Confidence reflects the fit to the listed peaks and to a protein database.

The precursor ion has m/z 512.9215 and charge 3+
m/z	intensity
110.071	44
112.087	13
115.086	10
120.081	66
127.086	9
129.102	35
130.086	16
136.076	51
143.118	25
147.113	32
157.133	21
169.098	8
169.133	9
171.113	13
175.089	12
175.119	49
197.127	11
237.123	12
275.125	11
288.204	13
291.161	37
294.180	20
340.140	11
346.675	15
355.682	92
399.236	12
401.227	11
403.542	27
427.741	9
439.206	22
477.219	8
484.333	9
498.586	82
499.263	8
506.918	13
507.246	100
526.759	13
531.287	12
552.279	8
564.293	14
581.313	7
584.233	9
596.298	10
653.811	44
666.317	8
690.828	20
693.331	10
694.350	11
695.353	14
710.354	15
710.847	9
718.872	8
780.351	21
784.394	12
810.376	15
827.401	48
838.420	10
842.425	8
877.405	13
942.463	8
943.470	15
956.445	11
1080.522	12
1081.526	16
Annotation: 507.246 [precursor-NH3 3+]; 355.682 [y5 2+]; 136.076 [imm Y]; 175.119 [y1]; 827.401 [b7]; 653.811 [y10-NH3 2+]; 291.161 [y4 2+]; 403.542 [y9 3+]; 710.354 [y5]; 346.675 [y5-H2O 2+]; 810.376 [b7-NH3]; 564.293 [y4-NH3]; 695.353 [b6-NH3]; 506.918 [precursor-H2O 3+]; 112.087 [imm R-NH3]; 526.759 [y8 2+]; 956.445 [b8]; 401.227 [y3-NH3]; 693.331 [y5-NH3]; 596.298 [y9-NH3 2+]; 477.219 [y7 2+]; 718.872 [y11 2+]; 499.263 [int. DRVQ]; 581.313 [y4]
Match: (carb)-GLDRVQDEYSRR - very low, 35%; another sequence or form - moderate, 65%
Measured neutral mass: 1535.743 Da

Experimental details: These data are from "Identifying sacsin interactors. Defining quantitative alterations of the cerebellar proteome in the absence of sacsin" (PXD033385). The study's record names Homo sapiens and Mus musculus. Protease for the digest: trypsin. Fragmentation mode: HCD.